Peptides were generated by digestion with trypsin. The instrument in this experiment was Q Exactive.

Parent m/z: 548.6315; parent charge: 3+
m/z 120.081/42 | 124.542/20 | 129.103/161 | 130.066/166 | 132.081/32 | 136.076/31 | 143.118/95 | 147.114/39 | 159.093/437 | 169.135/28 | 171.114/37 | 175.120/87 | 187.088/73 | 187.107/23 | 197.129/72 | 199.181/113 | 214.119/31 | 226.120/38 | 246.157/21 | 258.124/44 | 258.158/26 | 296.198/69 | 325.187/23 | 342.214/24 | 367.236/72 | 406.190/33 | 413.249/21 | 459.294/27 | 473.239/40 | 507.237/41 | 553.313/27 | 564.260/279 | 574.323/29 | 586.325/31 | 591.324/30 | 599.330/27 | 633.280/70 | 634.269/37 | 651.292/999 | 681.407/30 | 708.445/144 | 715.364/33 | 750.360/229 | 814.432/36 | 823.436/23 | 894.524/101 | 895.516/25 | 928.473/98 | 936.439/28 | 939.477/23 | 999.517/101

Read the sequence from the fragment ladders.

Precursor at m/z 548.6315 and 3+, hence neutral mass 1642.873 Da.

Start at 19.018 (water plus a proton) and follow the y series from the C-terminus:
y1 175.120: +156.102 = R
y2 246.157: +71.037 = A
y3 406.190: +160.033 = C(+57.02)
y4 507.237: +101.047 = T
y5 564.260: +57.023 = G
y6 651.292: +87.032 = S
y7 750.360: +99.068 = V
y8 936.439: +186.079 = W
MH+ - last y ion: 707.44 = a stretch that the mass alone does not identify

We read the b series from the N-terminus, starting from a proton (1.007):
b2 214.119: +213.112 = a gap, perhaps G + R, or N + V
b3 342.214: +128.095 = K
b? 708.445: +366.231 = a stretch that the mass alone does not identify
b? 894.524: +186.079 = W

So far the sequence reads <gap 213.112>K<gap 366.231>WVSGTC[+57.0215]AR, with masses in place of the unread parts.

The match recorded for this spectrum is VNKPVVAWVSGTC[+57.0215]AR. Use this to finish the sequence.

VN weighs 213.111, for the gap of 213.112.
PVVA weighs 366.227, for the gap of 366.231.
Whole peptide: calculated 1642.861 Da, measured 1642.873.

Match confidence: 0.99
Matched peaks: 143.118 -> internal VA-CO; 159.093 -> Imm-W; 169.135 -> internal PV-CO; 171.114 -> internal VA; 175.120 -> y1; 187.107 -> internal VS; 197.129 -> internal PV; 214.119 -> b2; 246.157 -> y2; 258.124 -> internal AW; 296.198 -> internal PVV; 325.187 -> b3-NH3; 342.214 -> b3; 367.236 -> internal PVVA; 406.190 -> y3; 507.237 -> y4; 553.313 -> internal PVVAW; 564.260 -> y5; 633.280 -> y6-H2O; 634.269 -> y6-NH3; 651.292 -> y6; 708.445 -> b7; 750.360 -> y7; 894.524 -> b8; 936.439 -> y8